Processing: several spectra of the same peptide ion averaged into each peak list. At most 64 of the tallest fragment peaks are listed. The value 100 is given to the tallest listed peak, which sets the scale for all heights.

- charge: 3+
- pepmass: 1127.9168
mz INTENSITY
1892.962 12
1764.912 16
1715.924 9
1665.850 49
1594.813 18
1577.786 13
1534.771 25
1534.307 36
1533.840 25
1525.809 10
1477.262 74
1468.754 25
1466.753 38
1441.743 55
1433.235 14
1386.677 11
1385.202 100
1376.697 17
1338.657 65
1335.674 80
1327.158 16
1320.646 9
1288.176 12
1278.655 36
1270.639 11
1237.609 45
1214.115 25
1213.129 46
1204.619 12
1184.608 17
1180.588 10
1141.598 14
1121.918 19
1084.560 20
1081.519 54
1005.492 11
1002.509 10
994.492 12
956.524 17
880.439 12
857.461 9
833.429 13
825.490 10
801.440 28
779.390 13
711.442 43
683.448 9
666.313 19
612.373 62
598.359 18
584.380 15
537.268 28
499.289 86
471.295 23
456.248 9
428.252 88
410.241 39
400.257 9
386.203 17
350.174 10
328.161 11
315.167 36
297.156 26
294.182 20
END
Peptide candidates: {"ADKIAIVN(+0.98)MGSLFQQVAQKTGVSNTLENEFK": "confident, 99%"}
Monoisotopic mass: 3380.7286 Da | Explained intensity: 66% | Protein: Chaperone protein Skp (skp, P0AEU7) | Location: 21-51 | Residues whose order the peaks leave open: A1-K3, S11-L12, F13-Q14, N28-E29, F30-K31
Assignments: y(2) 294.18; b(3)-H2O 297.16; b(3) 315.17; a(4) 400.26; b(4)-H2O 410.24; b(4) 428.25; a(5) 471.30; b(5) 499.29; y(4) 537.27; a(6) 584.38; b(6) 612.37; y(5) 666.31; a(7) 683.45; b(7) 711.44; y(6) 779.39; y(15)(2+) 833.43; y(7) 880.44; y(8) 994.49; y(18)-NH3(2+) 1002.51; y(9) 1081.52; y(19)(2+) 1084.56; precursor-H2O(3+) 1121.92; y(10) 1180.59; y(21)(2+) 1184.61; y(22)-NH3(2+) 1204.62; y(22)(2+) 1213.13; y(11) 1237.61; y(23)(2+) 1278.66; y(12)-H2O 1320.65; y(24)-H2O(2+) 1327.16; y(12) 1338.66; y(25)-H2O(2+) 1376.70; y(26)-H2O(2+) 1433.24; y(13) 1466.75; y(27)-H2O(2+) 1468.75; y(28)(2+) 1534.31; y(14)-NH3 1577.79; y(14) 1594.81; y(15) 1665.85; y(16) 1764.91; y(17) 1892.96

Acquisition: The sample was obtained from Escherichia coli. The peptide ions were fragmented by HCD.